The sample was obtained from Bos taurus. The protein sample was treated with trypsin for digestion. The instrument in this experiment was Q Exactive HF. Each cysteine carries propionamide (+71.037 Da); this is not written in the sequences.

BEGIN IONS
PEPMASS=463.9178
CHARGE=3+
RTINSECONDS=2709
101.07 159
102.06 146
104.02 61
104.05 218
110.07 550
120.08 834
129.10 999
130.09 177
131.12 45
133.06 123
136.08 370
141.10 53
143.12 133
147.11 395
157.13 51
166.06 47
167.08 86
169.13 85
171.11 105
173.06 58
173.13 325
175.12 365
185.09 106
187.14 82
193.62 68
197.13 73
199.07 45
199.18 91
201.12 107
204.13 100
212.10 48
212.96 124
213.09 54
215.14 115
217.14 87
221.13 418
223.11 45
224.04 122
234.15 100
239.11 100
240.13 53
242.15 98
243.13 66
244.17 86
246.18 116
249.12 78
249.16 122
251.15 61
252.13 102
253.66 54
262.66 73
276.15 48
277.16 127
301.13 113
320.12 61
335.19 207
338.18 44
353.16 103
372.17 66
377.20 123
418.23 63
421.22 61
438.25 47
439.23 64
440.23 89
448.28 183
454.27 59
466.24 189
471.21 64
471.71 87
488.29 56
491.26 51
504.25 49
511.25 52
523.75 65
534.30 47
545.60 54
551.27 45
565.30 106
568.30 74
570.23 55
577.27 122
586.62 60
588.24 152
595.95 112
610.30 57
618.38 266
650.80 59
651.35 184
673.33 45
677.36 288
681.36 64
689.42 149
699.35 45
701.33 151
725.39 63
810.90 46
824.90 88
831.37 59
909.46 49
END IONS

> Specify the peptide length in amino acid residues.
Length: 13 residues.

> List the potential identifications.
YHASELAGLITSK - 99%

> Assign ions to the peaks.
y1-H2O at 129.10, immonium H at 110.07, y1 at 147.11, immonium Y at 136.08, y6 at 618.38, y3 at 335.19, y4 at 448.28, y1-NH3 at 130.09, b5 at 588.24, b6 at 701.33, y7 at 689.42, immonium E at 102.06, b2 at 301.13, y2 at 234.15, internal LAG at 242.15, b3 at 372.17, b5-H2O at 570.23, a6 at 673.33